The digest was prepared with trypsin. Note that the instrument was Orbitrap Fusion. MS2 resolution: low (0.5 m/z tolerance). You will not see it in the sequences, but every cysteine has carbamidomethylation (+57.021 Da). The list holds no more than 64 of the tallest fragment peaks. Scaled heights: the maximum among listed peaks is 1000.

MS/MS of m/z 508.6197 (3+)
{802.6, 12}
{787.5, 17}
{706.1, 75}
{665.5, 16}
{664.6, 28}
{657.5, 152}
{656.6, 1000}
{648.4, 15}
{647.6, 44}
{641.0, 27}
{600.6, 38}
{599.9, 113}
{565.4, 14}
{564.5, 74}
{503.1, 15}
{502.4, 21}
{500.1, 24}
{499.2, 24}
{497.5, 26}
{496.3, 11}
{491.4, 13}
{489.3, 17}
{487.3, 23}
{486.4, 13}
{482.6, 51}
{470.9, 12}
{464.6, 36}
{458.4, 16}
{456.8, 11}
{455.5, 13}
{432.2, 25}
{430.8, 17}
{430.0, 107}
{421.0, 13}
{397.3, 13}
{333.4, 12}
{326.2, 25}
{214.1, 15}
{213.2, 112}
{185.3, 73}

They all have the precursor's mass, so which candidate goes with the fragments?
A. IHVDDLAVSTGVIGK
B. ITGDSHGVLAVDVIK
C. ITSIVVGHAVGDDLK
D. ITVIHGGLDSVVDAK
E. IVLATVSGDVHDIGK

E: IVLATVSGDVHDIGK. The number of matched b and y ions is 2 for A, 2 for B, 2 for C, 5 for D and 10 for E.

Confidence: near certain, 99%
Fragment matches:
- 656.6: y13 2+
- 599.9: y12 2+
- 213.2: b2
- 706.1: y14 2+
- 564.5: y11 2+
- 185.3: a2
- 464.6: y9 2+
- 432.2: y4
- 326.2: b3